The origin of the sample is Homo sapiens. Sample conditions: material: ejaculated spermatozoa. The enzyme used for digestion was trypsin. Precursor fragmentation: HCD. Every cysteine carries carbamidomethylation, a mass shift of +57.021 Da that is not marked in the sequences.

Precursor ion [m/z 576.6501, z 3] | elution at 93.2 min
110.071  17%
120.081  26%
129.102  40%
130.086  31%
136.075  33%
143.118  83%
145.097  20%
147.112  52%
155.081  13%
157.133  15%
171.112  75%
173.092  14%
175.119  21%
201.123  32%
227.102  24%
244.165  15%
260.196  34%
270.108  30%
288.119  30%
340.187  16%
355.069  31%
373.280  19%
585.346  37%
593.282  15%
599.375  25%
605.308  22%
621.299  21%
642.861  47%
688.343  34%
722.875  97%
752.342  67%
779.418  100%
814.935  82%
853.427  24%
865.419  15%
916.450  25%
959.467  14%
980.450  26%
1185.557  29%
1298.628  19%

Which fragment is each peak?
y1-18 129.102, y1-17 130.086, a2 143.118, y1 147.112, b2 171.112, internal-PE 227.102, y2 260.196, internal-PEL 340.187, y3 373.280, y10(2+) 585.346, y5 599.375, y11(2+) 642.861, y12(2+) 722.875, y13(2+) 779.418, y14(2+) 814.935

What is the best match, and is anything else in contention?
* VALCN(deam)RAELTPELLK (confidence 0.98)

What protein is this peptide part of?
Ropporin-1A (ROPN1, Q9HAT0), residues 59 to 73.

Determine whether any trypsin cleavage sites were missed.
1 skipped, after R6.

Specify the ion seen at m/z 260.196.
m/z 260.196, ion y2, the last 2 residues (LK), charge 1+.